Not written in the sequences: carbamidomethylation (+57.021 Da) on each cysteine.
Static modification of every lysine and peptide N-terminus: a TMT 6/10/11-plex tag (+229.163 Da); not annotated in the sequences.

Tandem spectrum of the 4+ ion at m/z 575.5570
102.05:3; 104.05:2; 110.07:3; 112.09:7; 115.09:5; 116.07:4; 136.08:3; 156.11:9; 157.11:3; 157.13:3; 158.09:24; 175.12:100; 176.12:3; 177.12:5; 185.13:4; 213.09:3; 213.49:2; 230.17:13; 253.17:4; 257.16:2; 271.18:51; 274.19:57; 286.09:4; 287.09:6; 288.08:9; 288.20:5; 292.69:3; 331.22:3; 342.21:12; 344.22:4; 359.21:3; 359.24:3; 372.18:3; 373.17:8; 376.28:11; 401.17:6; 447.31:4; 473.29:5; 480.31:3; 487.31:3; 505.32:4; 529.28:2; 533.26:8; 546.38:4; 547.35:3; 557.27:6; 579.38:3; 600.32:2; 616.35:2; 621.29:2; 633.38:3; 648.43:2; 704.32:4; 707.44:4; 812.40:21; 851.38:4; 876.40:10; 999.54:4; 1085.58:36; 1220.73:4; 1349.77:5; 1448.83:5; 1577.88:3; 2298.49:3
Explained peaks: 376.28 is y(1) +K, 505.32 is y(2) +E, 253.17 is y(2) 2+, 633.38 is y(3) +Q, 1220.73 is y(6) +KET, 1349.77 is y(7) +E, 1448.83 is y(8) +V, 1577.88 is y(9) +E, 621.29 is b(4), 851.38 is b(6) +TE, 487.31 is y(2)-H2O, 616.35 is y(3)-NH3, 704.32 is b(5)-H2O, 102.05 is immonium E, 230.17 is intact tag
Best candidate: GSCSTEVEKETQEK
P(correct): 90%
Molecular formula: C87[13C]12H166N21[15N]3O35S
Theoretical neutral mass: 2298.1982 Da
Matched intensity: 13%
Protein match: V-type proton ATPase subunit G 1 (ATP6V1G1, O75348)
Position in protein: 67-80
Precursor neutral mass: 2298.199 Da

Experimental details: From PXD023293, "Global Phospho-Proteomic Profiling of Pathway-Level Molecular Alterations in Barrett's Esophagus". The sample is from Homo sapiens. Experimental condition: material: esophageal biopsy; multiplexed: Barrett's esophagus, paired adjacent normal and non-Barrett's control biopsies. The proteins underwent trypsin digestion. Data acquired on Q Exactive HF-X. The software merged each recognised isotope cluster into one peak at charge 1.